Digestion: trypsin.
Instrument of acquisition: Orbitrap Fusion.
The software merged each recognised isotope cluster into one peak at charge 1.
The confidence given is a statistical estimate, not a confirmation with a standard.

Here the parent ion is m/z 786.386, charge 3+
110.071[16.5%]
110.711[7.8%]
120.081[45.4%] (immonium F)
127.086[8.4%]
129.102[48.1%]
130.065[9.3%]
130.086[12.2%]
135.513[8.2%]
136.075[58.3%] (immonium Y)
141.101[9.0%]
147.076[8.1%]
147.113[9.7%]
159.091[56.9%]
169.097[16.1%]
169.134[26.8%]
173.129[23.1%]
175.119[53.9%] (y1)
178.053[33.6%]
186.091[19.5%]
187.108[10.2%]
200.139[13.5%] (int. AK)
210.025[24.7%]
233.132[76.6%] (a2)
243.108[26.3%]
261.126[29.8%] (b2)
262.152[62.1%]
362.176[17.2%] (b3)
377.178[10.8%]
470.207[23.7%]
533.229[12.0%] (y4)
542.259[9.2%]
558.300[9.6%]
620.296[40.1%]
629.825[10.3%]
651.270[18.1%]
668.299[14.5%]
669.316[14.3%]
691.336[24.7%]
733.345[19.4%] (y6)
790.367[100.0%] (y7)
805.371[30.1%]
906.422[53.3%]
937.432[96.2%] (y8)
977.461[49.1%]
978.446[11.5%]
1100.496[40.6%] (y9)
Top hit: M[Oxidation]ITSAKPVGDQLYFGSLENDR
Confidence in the match: fairly high, 90%
Modified residues: oxidation on M1 | Elemental formula: C102H161N27O35S | Monoisotopic mass: 2356.1369 Da | Intensity explained: 43% | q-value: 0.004 | Measured neutral mass: 2356.136 Da